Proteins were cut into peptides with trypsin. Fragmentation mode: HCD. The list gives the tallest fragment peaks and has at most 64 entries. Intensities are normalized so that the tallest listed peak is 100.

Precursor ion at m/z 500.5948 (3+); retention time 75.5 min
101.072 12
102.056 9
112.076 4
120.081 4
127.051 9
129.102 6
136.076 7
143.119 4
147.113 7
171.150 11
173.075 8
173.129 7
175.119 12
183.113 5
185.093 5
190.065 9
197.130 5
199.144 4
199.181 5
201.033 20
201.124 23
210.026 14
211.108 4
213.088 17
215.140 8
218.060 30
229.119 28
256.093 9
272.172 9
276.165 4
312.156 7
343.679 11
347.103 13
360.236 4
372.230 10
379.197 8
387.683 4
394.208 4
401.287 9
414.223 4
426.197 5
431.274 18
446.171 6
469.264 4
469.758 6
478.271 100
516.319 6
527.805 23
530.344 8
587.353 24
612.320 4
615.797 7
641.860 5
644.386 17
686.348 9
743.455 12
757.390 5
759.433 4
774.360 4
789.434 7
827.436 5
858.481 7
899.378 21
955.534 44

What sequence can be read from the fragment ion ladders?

The precursor ion at m/z 500.5948 carries charge 3+, so its neutral mass is 1498.763 Da.

y series read C-terminus first; origin at water plus a proton (19.018):
y1 147.113: +128.095 = K
y3 360.236: +213.123 = tentatively G + R, or N + V, order unknown
y4 431.274: +71.038 = A
y5 530.344: +99.070 = V
y6 644.386: +114.042 = N
y7 743.455: +99.069 = V
y8 858.481: +115.026 = D
y9 955.534: +97.053 = P
Step from the final y ion to the whole peptide (MH+): 544.24 = a stretch of undetermined residues

The b series goes from the N-terminus, and its starting value is a proton (1.007):
b2 218.060: +217.053 = tentatively C(+57.02) + G, order unknown
b3 347.103: +129.043 = E
b4 446.171: +99.068 = V

b 446.171 plus y 955.534 differs from the neutral mass plus two protons by 99.07 = V

These singly charged ions give only part of the sequence: <gap 217.053>EVVPDVNVA<gap 213.123>K.

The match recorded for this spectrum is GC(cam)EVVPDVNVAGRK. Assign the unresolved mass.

Gap 217.053 -> GC(cam) (217.052)
Gap 213.123 -> GR (213.123)
The whole peptide comes to 1498.756 Da, against 1498.763 measured.

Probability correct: 99%
Assignments: 147.11 -> y1, 360.24 -> y3, 431.27 -> y4, 530.34 -> y5, 644.39 -> y6, 743.46 -> y7, 372.23 -> y7++, 858.48 -> y8, 955.53 -> y9, 478.27 -> y9++, 527.81 -> y10++, 641.86 -> y12++, 218.06 -> b2, 347.10 -> b3, 446.17 -> b4, 129.10 -> y1-H2O, 469.26 -> y9-H2O++, 469.76 -> y9-NH3++, 190.07 -> a2, 171.15 -> int VV-CO, 185.09 -> int PD-CO, 197.13 -> int VP, 199.14 -> int VV, 201.12 -> int EV-CO, 211.11 -> int EV-H2O, 213.09 -> int PD, 229.12 -> int EV, 312.16 -> int VPD, 426.20 -> int PDVN, 102.06 -> imm. E